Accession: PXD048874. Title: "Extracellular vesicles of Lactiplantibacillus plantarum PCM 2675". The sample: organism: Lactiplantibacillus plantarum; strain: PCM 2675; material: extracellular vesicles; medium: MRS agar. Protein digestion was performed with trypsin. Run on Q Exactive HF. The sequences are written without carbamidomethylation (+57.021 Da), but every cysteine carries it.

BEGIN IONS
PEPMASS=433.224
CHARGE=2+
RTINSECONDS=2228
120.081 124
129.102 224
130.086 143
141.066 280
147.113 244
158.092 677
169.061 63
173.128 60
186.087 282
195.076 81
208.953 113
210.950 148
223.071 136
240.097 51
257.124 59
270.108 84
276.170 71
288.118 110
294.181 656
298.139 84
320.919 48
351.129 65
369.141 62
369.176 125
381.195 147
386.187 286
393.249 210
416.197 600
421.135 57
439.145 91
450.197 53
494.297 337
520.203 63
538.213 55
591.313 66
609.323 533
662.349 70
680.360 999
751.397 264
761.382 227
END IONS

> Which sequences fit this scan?
NAADTVFK, 0.99

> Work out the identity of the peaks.
120.08 [imm(F)], 129.10 [y1-H2O], 130.09 [y1-NH3], 147.11 [y1], 158.09 [a2], 169.06 [b2-NH3], 186.09 [b2], 240.10 [b3-NH3], 257.12 [b3], 270.11 [int(ADT-H2O)], 276.17 [y2-H2O], 288.12 [int(ADT)], 294.18 [y2], 393.25 [y3], 494.30 [y4], 591.31 [y5-H2O], 609.32 [y5], 662.35 [y6-H2O], 680.36 [y6], 751.40 [y7]

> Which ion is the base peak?
The annotation at m/z 680.360 is y6, which stands for the last 6 residues (ADTVFK), charge 1+.